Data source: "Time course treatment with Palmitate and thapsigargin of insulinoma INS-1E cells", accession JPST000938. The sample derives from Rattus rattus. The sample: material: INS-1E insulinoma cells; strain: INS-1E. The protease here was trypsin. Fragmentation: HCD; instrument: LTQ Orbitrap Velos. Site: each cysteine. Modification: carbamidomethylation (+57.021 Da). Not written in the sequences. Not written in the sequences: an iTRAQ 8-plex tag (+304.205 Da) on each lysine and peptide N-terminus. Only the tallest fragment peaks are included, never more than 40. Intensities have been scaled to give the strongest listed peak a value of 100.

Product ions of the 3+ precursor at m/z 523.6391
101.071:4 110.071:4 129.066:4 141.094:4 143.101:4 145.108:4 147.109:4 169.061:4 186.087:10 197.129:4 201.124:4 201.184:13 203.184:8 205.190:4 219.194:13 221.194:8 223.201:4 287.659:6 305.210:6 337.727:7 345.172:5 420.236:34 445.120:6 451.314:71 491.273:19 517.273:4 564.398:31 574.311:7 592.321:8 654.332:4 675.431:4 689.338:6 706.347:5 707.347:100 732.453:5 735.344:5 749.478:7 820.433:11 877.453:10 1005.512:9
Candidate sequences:
- DATDLGQLK: 99%
Chemical formula: C54[13C]14H117N17[15N]2O22
Theoretical neutral mass: 1567.9031 Da
Cleavages seen: 8 of 8
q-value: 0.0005
From protein: Origin recognition complex subunit 5 (Orc5, A0A0G2K6D6)
Residues: 284-292
Identified fragments: {"101.071": "imm(Q)", "186.087": "int(GQ)", "305.210": "tag ion", "420.236": "b1", "451.314": "y1", "491.273": "b2", "564.398": "y2", "574.311": "b3-H2O", "592.321": "b3", "675.431": "y3-NH3", "689.338": "b4-H2O", "707.347": "b4", "732.453": "y4-NH3", "749.478": "y4", "820.433": "b5", "877.453": "b6", "1005.512": "b7"}